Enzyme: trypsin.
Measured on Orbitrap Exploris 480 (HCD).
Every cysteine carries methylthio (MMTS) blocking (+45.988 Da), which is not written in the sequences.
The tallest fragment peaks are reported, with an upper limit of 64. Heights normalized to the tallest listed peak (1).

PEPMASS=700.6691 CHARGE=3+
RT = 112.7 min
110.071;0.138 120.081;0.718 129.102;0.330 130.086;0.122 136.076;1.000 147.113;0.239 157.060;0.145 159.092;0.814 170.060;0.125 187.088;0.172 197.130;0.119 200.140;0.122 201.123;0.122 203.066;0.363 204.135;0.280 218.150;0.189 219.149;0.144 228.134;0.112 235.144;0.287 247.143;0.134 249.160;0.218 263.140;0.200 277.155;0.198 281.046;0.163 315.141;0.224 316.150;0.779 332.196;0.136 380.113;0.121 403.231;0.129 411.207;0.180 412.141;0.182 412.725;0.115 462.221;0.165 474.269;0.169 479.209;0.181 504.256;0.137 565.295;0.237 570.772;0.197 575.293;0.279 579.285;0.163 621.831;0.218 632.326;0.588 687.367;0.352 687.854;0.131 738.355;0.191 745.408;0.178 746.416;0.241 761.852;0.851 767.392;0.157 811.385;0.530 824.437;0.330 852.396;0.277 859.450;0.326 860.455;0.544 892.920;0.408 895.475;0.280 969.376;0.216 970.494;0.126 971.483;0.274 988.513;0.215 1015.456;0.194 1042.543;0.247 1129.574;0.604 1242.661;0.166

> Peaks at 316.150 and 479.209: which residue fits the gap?
For a gap of 163.059, the match is tyrosine (Y), with residue mass 163.063.

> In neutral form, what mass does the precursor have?
2098.985 Da; that is (m/z − 1.00728) times 3.

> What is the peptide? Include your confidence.
#1 SDIYVCMISFAHNVAAQGK, probability 0.90

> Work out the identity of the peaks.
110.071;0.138[Imm-H] 120.081;0.718[Imm-F] 129.102;0.330[y1-H2O] 130.086;0.122[y1-NH3] 136.076;1.000[Imm-Y] 147.113;0.239[y1] 157.060;0.145[unknown] 159.092;0.814[unknown] 170.060;0.125[unknown] 187.088;0.172[unknown] 197.130;0.119[unknown] 200.140;0.122[unknown] 201.123;0.122[int(IS)] 203.066;0.363[b2] 204.135;0.280[y2] 218.150;0.189[unknown] 219.149;0.144[unknown] 228.134;0.112[unknown] 235.144;0.287[int(YV-CO)] 247.143;0.134[unknown] 249.160;0.218[int(IY-CO)] 263.140;0.200[int(YV)] 277.155;0.198[int(IY)] 281.046;0.163[int(CM)] 315.141;0.224[unknown] 316.150;0.779[b3] 332.196;0.136[y3] 380.113;0.121[int(VCM)] 403.231;0.129[y4] 411.207;0.180[unknown] 412.141;0.182[unknown] 412.725;0.115[y8++] 462.221;0.165[unknown] 474.269;0.169[y5] 479.209;0.181[b4] 504.256;0.137[unknown] 565.295;0.237[y11++] 570.772;0.197[unknown] 575.293;0.279[unknown] 579.285;0.163[unknown] 621.831;0.218[y12++] 632.326;0.588[unknown] 687.367;0.352[unknown] 687.854;0.131[unknown] 738.355;0.191[unknown] 745.408;0.178[unknown] 746.416;0.241[unknown] 761.852;0.851[y14++] 767.392;0.157[unknown] 811.385;0.530[y15++] 824.437;0.330[y8] 852.396;0.277[unknown] 859.450;0.326[unknown] 860.455;0.544[unknown] 892.920;0.408[y16++] 895.475;0.280[y9] 969.376;0.216[unknown] 970.494;0.126[unknown] 971.483;0.274[unknown] 988.513;0.215[unknown] 1015.456;0.194[unknown] 1042.543;0.247[y10] 1129.574;0.604[y11] 1242.661;0.166[y12]

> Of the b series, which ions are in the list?
b2, b3 and b4.

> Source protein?
Rab GDP dissociation inhibitor beta (Gdi2, P50399), residues 330 to 348.

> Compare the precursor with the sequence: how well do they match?
By calculation the m/z is 700.6619, which means an error of +10.3 ppm.